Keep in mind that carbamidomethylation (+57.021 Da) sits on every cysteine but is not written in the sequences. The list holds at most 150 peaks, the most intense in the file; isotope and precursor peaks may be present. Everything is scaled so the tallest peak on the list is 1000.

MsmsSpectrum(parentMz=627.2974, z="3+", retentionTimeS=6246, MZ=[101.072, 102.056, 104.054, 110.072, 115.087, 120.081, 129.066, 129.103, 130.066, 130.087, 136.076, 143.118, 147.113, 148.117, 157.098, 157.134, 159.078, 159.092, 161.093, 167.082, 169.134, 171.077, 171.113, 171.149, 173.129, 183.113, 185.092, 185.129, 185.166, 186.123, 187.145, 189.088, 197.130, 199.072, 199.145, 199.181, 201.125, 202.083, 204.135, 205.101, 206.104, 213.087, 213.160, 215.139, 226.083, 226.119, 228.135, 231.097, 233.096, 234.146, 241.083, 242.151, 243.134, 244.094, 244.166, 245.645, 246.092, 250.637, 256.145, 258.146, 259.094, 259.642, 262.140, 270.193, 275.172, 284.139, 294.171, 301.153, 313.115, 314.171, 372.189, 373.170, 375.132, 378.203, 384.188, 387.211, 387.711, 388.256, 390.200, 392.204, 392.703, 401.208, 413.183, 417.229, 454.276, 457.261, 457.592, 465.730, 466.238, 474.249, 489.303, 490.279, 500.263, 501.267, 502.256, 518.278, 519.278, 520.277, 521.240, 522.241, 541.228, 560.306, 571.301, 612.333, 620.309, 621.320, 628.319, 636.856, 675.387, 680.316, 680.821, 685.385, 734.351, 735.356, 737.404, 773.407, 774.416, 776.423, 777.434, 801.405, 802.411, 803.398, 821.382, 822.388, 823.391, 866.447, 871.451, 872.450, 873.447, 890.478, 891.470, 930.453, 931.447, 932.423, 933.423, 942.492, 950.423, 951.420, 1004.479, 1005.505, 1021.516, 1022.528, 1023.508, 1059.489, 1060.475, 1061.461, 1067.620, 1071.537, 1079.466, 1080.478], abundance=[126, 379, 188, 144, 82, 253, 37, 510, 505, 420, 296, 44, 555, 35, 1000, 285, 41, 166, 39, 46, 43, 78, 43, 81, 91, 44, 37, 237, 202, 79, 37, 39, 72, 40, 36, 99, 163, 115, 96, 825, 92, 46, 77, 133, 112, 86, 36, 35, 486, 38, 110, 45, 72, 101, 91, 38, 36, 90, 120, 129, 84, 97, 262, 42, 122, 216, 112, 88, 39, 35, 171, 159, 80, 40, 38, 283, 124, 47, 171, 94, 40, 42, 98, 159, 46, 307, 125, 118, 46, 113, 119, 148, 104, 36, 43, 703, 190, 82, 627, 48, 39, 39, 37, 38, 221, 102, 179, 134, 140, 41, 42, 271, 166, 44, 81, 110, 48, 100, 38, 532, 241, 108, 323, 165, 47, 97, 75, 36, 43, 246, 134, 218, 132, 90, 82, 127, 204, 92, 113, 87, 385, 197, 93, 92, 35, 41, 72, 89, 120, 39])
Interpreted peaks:
mz,ion
101.07,imm(Q)
102.06,imm(E)
104.05,imm(M)
129.10,y1-H2O
130.09,y1-NH3
147.11,y1
148.12,y1 isotope
159.09,imm(W)
250.64,b4-H2O 2+
259.64,b4 2+
262.14,y2
270.19,b2
301.15,internal SNV
372.19,y3-H2O
373.17,y3-NH3
375.13,internal MQD
390.20,y3
392.20,b6-H2O 2+
392.70,b6-H2O 2+ isotope
401.21,b6 2+
413.18,internal PWE
417.23,b3
454.28,b4-CH4SO
465.73,b7 2+
490.28,a4
500.26,b4-H2O
501.27,b4-H2O isotope
518.28,b4
519.28,b4 isotope
520.28,b4 2nd isotope
521.24,y4
522.24,y4 isotope
620.31,y5
680.32,b11 2+
680.82,b11 2+ isotope
734.35,y6
735.36,y6 isotope
801.41,b6
802.41,b6 isotope
821.38,y7
822.39,y7 isotope
823.39,y7 2nd isotope
930.45,b7
932.42,y8-H2O
933.42,y8-H2O isotope
950.42,y8
951.42,y8 isotope
1059.49,b8
1061.46,y9-H2O
1079.47,y9
1080.48,y9 isotope
Peptide: RLM[Oxidation]TPWEESNVMQDK
Assignment confidence: 99%
Molecular formula: C79H126N22O27S2 | Monoisotopic mass: 1878.8604 Da | Intensity explained: 42% | From protein: Palmdelphin (PALMD, Q9NP74) | Location: 346-360 | Species: Homo sapiens | Observed mass: 1878.870 Da

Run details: This sample is of Homo sapiens origin. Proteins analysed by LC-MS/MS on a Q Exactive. Experimental condition: method: Q Exactive, LC-MS/MS. Digestion enzyme: trypsin. The data were collected using HCD fragmentation.